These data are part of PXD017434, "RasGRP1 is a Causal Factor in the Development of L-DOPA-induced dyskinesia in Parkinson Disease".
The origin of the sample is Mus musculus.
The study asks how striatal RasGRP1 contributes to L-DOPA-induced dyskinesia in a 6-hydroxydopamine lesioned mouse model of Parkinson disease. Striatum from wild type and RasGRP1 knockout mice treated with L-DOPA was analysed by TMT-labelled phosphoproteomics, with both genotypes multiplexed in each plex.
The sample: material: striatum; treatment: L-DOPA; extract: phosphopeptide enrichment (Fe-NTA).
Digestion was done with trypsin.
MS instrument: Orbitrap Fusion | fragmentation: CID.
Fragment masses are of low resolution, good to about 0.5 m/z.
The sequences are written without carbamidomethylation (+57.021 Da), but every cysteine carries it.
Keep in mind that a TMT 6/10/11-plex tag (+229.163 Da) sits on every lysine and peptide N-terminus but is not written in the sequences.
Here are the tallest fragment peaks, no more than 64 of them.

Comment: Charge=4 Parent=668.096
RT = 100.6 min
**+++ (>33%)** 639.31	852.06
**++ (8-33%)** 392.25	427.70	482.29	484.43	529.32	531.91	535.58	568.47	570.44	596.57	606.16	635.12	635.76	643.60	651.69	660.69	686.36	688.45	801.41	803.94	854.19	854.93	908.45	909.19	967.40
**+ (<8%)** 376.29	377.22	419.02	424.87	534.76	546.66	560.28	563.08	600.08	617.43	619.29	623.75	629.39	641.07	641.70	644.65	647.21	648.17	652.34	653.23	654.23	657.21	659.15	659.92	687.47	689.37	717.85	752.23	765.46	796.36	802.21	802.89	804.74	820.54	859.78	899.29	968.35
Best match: GGIDNPAITS(ph)DQEVDDKK
Confidence: probable
Modified residues: phosphorylation on S10; Elemental formula: C102[13C]12H189N25[15N]3O42P; Intensity explained: 35%; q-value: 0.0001; Protein: Rho GTPase-activating protein 5 (Arhgap5, P97393); Position in protein: 1210-1227; Protein's organism: Mus musculus; Residues the ladder does not order: G1-N5, P6-A7, S10-Q12, D15-K17
Peaks accounted for: y10++ 852.06; prec-H3PO4++++ 643.60; b5+ 686.36; y5++ 531.91; y4++ 482.29; y6++ 596.57; b14++ or b7+ 854.19; b8+ 967.40; y11++ 908.45; y11+++ 606.16; y10+++ 568.47; y9++ 801.41; b5+ 13C 687.47; y1+ 376.29; y10-H3PO4++ 802.89; b8+ 13C 968.35